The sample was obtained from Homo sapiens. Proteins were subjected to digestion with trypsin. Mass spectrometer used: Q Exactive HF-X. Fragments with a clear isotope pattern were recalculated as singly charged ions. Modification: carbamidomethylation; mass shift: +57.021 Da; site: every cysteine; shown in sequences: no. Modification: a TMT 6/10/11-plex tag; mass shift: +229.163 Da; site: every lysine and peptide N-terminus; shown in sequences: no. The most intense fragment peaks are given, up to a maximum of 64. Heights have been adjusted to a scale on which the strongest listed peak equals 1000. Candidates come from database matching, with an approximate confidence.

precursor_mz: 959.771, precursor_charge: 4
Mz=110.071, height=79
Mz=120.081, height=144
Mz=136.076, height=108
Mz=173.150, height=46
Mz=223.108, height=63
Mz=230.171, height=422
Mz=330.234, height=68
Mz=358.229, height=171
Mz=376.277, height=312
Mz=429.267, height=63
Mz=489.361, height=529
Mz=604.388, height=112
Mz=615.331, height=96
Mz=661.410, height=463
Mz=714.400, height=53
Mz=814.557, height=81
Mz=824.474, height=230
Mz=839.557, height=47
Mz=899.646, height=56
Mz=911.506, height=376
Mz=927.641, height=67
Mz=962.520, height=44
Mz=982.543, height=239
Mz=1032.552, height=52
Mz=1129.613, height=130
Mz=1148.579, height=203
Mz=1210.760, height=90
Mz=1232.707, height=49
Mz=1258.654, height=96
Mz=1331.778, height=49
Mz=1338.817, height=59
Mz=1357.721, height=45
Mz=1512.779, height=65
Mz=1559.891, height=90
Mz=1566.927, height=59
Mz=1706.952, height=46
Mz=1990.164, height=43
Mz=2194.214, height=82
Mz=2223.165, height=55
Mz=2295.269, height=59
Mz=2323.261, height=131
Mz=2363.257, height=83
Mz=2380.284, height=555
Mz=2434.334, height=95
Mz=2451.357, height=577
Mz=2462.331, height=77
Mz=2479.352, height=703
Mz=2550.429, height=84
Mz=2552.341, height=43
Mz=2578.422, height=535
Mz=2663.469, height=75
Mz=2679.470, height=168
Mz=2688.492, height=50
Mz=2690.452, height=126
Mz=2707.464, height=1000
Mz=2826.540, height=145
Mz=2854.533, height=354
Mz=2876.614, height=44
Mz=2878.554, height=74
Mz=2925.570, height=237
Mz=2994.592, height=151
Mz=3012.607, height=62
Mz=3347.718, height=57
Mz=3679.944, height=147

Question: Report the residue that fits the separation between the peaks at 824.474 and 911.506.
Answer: The residue matching the gap of 87.032 is serine (S), residue mass 87.032.

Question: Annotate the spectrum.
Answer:
| m/z | ion |
|---|---|
| 376.277 | y1+ |
| 489.361 | y2+ |
| 604.388 | y3+ |
| 661.410 | y4+ |
| 824.474 | y5+ |
| 911.506 | y6+ |
| 982.543 | y7+ |
| 1129.613 | y8+ |
| 1258.654 | y9+ |
| 1357.721 | y10+ |
| 2688.492 | y20+ |
| 358.229 | b1+ |
| 429.267 | b2+ |
| 615.331 | b4+ |
| 714.400 | b5+ |
| 962.520 | b7+ |
| 1148.579 | b9+ |
| 1512.779 | b12+ |
| 2194.214 | b16+ |
| 2323.261 | b17+ |
| 2380.284 | b18+ |
| 2479.352 | b19+ |
| 2578.422 | b20+ |
| 2707.464 | b21+ |
| 2854.533 | b22+ |
| 2925.570 | b23+ |
| 3012.607 | b24+ |
| 3347.718 | b27+ |
| 2363.257 | b18-NH3+ |
| 2462.331 | b19-NH3+ |
| 2690.452 | b21-NH3+ |
| 2994.592 | b24-H2O+ |
| 330.234 | a1+ |
| 2295.269 | a17+ |
| 2451.357 | a19+ |
| 2550.429 | a20+ |
| 2679.470 | a21+ |
| 2826.540 | a22+ |
| 110.071 | imm. H |
| 120.081 | imm. F |
| 136.076 | imm. Y |
| 230.171 | tag ion |

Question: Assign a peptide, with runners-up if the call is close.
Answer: {"QAGEVTFADAHRPKLNEGVVEFASYGDLK": 0.99}